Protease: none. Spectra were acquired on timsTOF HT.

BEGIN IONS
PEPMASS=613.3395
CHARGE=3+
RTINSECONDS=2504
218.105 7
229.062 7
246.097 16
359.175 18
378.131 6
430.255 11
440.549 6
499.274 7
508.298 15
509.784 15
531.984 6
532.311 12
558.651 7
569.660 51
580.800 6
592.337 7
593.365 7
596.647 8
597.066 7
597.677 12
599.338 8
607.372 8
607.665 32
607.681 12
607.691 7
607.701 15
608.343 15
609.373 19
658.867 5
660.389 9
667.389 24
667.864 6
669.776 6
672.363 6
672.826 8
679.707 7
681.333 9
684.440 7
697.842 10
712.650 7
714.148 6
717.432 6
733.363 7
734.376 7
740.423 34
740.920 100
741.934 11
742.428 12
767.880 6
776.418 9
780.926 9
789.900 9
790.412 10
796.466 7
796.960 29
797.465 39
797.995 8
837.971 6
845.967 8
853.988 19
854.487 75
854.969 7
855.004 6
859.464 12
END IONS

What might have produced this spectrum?
MNIFDRKINFDALLK, very high

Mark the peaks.
229.062 -> b2-NH3, 359.175 -> b3, 509.784 -> b8++, 569.660 -> y14+++, 607.665 -> precursor-NH3+++, 609.373 -> y10++, 697.842 -> b11++, 733.363 -> b12++, 740.423 -> y12++, 789.900 -> b13++, 796.960 -> y13++, 797.465 -> y13++ isotope, 853.988 -> y14++